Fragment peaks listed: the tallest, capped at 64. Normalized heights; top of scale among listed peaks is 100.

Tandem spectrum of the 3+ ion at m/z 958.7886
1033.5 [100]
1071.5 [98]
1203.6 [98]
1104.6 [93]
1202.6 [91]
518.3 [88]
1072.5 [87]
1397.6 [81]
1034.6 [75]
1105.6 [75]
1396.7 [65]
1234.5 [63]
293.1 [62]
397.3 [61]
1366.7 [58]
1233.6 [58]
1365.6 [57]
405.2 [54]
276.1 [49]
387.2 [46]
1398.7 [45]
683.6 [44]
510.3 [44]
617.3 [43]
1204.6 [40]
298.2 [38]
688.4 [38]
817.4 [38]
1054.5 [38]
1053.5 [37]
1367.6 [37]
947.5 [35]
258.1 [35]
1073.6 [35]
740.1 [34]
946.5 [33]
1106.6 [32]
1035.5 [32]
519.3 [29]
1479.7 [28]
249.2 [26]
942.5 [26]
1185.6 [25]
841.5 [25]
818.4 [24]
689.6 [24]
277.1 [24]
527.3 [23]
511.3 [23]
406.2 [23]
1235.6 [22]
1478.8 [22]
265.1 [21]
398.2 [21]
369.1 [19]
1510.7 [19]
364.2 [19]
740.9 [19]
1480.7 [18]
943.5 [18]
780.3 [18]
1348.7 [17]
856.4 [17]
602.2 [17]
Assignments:
276.1 → y2
298.2 → b3
397.3 → b4
398.2 → b4 isotope
405.2 → y3
510.3 → b5
518.3 → y4
519.3 → y4 isotope
617.3 → y5
683.6 → b12²⁺
688.4 → y6
740.1 → b13²⁺
817.4 → y7
818.4 → y7 isotope
841.5 → b8
942.5 → b9
943.5 → b9 isotope
946.5 → y8
1033.5 → y9
1034.6 → y9 isotope
1053.5 → b10-H2O
1071.5 → b10
1104.6 → y10
1105.6 → y10 isotope
1202.6 → b11
1233.6 → y11
1365.6 → b12
1366.7 → b12 isotope
1396.7 → y12
1478.8 → b13
Shortlist: {"SPIVISEDTEMYIYEASEEAVLEEK": "very strong"}
Formula: C126H196N26O48S | Theoretical neutral mass: 2873.3416 Da | Precursor mass error: +0.8 ppm | Cleavages seen: 19 of 24 | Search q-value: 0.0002 | Species: Homo sapiens

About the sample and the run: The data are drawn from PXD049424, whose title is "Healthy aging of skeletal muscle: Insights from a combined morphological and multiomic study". Taxon: Homo sapiens. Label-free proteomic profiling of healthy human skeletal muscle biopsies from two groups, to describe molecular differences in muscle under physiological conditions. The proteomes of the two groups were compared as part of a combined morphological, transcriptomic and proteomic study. Experimental condition: material: skeletal muscle biopsy; clinical group: healthy (no neuromuscular disorder); extract: whole tissue protein lysate, tryptic digest. Proteins were cut into peptides with trypsin. Instrument used: Orbitrap Fusion Lumos. Fragmentation used: HCD. Fragment tolerance: 0.5 m/z.